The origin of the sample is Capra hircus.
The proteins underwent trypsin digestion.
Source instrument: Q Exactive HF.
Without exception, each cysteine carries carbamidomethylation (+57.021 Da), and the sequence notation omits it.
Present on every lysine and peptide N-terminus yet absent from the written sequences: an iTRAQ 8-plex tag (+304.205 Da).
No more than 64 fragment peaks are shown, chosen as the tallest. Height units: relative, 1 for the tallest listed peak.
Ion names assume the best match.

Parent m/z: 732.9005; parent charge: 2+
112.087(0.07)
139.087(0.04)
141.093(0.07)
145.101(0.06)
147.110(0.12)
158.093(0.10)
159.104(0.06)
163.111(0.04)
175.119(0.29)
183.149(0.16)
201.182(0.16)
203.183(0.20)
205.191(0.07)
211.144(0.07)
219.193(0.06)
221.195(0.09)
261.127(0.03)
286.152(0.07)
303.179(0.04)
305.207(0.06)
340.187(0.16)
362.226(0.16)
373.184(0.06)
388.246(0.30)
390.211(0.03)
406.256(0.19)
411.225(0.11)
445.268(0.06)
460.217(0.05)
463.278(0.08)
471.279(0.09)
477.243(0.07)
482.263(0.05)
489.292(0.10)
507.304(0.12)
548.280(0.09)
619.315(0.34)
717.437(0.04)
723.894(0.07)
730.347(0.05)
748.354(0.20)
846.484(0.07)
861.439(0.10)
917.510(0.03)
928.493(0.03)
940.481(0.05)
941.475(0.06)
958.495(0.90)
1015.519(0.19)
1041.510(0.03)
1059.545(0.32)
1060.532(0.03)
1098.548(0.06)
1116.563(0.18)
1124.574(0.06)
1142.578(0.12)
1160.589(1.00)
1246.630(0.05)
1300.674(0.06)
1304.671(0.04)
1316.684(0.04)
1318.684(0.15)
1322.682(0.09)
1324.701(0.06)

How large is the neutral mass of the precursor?
Using (m/z − 1.00728) × 2, the mass is 1463.786 Da.

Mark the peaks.
y1 +R 175.12, y3 +GA 303.18, y4 +S 390.21, y5 +S 477.24, y6 +A 548.28, y7 +A 619.32, y8 +E 748.35, y9 +I 861.44, y10 +P 958.50, y11 +T 1059.55, b1 +T 406.26, b2 +T 507.30, b4 +PI 717.44, b5 +E 846.48, b6 +A 917.51, y1-NH3 158.09, y3-NH3 286.15, y4-NH3 373.18, y5-NH3 460.22, y8-H2O 730.35, y10-H2O 940.48, y10-NH3 941.48, b2-H2O 489.29, precursor-H2O++ 723.89, PI-CO internal 183.15, PI internal 211.14, PIE internal 340.19, PIEA internal 411.23, PIEAA internal 482.26, imm R-NH3 112.09

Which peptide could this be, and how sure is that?
TTPIEAASSGAR
Assignment confidence: confident

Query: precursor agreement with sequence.
The m/z should be 732.9016 in theory, so the error is -1.5 ppm.

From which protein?
Hematopoietic lineage cell-specific protein (HCLS1, A0A452G7Z1), residues 215 to 226 (not unique: other genes encoding it, 1).

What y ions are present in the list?
y1, y3, y4, y5, y6, y7, y8, y9, y10 and y11.